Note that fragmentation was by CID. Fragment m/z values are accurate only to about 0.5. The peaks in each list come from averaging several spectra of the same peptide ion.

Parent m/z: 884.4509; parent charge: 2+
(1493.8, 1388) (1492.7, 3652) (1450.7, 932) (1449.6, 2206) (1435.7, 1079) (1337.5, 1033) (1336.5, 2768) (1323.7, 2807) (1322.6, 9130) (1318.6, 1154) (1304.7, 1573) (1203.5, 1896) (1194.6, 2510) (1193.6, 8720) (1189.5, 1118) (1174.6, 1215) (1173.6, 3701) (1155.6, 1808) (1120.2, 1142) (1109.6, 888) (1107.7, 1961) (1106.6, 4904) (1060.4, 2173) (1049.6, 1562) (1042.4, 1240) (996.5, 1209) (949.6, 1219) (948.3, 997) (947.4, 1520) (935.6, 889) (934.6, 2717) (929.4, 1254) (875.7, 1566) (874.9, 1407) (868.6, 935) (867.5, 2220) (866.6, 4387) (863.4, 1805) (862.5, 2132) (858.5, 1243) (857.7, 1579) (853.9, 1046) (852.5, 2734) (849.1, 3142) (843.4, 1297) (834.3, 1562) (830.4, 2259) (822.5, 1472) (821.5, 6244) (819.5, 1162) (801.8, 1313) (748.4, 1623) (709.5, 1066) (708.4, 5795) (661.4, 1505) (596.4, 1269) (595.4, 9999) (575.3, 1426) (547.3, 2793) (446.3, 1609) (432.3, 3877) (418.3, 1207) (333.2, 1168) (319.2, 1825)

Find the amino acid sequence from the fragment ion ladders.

The 2+ precursor at m/z 884.4509 corresponds to a neutral mass of 1766.887 Da.

y ladder, starting at 19.018 for water plus a proton, read from the C-terminus:
y 319.2: +300.2 = a gap that could be H + Y, or N + W
y 432.3: +113.1 = L/I
y 595.4: +163.1 = Y
y 708.4: +113.0 = L/I
y 821.5: +113.1 = L/I
y 934.6: +113.1 = L/I
y 1049.6: +115.0 = D
y 1106.6: +57.0 = G
y 1193.6: +87.0 = S
y 1322.6: +129.0 = E
y 1435.7: +113.1 = L/I
y 1492.7: +57.0 = G
Going from the last y ion to the whole peptide (MH+): 275.2 = a gap that could be F + K/Q, or K/Q + M(+15.99)

b series, reading in from the N-terminus, initial value a proton (1.007):
b 333.2: +332.2 = an unresolved gap
b 446.3: +113.1 = L/I
b 575.3: +129.0 = E
b 834.3: +259.0 = a gap that could be C + R, or K/Q + M
b 947.4: +113.1 = L/I
b 1060.4: +113.0 = L/I
b 1173.6: +113.2 = L/I
b 1336.5: +162.9 = Y
b 1449.6: +113.1 = L/I
Mass difference, last b ion to MH+ minus H2O: 300.3 = a gap that could be H + Y, or N + W

Sequence with mass gaps: <gap 275.2>GLESGDLLLYL<gap 300.2>. L stands for leucine or isoleucine, which have the same mass.

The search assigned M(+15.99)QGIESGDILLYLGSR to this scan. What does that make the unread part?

- M(+15.99)Q: calculated 275.094, observed 275.2
- GSR: calculated 300.155, observed 300.2
The peptide's calculated mass is 1766.887 Da.

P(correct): 99%
Fragment matches: 319.2: y3, 432.3: y4, 595.4: y5, 708.4: y6, 821.5: y7, 934.6: y8, 1049.6: y9, 1106.6: y10, 1193.6: y11, 1322.6: y12, 1435.7: y13, 1492.7: y14, 333.2: b3, 446.3: b4, 575.3: b5, 834.3: b8, 947.4: b9, 1060.4: b10, 1173.6: b11, 1336.5: b12, 1449.6: b13, 1304.7: y12-H2O, 929.4: b9-H2O, 1042.4: b10-H2O, 1155.6: b11-H2O, 1318.6: b12-H2O, 418.3: a4, 547.3: a5, 875.7: precursor-H2O^2, 596.4: y5+i, 709.5: y6+i, 822.5: y7+i, 935.6: y8+i, 948.3: b9+i, 1107.7: y10+i, 1174.6: b11+i, 1194.6: y11+i, 1323.7: y12+i, 1337.5: b12+i, 1450.7: b13+i, 1493.8: y14+i